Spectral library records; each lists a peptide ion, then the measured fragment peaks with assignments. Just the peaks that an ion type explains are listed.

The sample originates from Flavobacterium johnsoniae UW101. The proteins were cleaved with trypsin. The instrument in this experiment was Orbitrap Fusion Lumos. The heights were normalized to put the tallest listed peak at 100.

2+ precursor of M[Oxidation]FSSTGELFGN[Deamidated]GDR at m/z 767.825
175.118 20 y1
267.116 86 a2
295.110 49 b2
347.167 100 y3
382.143 29 b3
519.215 39 y5
666.281 44 y6
779.370 30 y7
965.430 57 y9
1066.484 19 y10
1153.512 27 y11
1240.540 74 y12
Confidence: 99%